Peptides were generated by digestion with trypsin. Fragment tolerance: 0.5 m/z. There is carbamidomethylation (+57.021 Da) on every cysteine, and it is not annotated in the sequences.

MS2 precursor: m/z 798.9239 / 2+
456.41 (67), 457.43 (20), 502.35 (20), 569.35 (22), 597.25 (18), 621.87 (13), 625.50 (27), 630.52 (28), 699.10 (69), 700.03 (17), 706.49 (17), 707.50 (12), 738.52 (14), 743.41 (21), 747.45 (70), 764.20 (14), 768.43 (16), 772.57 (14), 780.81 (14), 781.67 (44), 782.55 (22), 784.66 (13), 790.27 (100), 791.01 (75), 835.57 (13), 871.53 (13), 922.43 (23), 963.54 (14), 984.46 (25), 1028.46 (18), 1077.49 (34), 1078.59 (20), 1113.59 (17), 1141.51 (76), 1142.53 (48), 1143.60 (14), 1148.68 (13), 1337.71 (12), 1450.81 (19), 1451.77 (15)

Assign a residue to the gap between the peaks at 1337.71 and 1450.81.
With a residue mass of 113.08, leucine or isoleucine (L/I) matches the gap of 113.10.

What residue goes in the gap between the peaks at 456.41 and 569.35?
The spacing comes out at 112.94. That corresponds to leucine or isoleucine (L/I), residue mass 113.08.

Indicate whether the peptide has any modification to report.
No.

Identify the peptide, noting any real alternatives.
AEFTANQEHLPVLK
Probability correct: 99%

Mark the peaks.
- 456.41: y4
- 457.43: y4+i
- 502.35: b5-H2O
- 569.35: y5
- 625.50: y11(2+)
- 699.10: y12(2+)
- 706.49: y6
- 790.27: p-H2O(2+)
- 835.57: y7
- 963.54: y8
- 1028.46: b9
- 1077.49: y9
- 1078.59: y9+i
- 1113.59: a10
- 1141.51: b10
- 1142.53: b10+i
- 1148.68: y10
- 1337.71: b12
- 1450.81: b13
- 1451.77: b13+i

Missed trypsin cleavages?
No missed sites.

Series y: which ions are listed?
y4, y5, y6, y7, y8, y9, y10, y11 and y12.

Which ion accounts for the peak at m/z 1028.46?
Ion: b9. m/z: 1028.46. Corresponds to the first 9 residues (AEFTANQEH), charge 1+.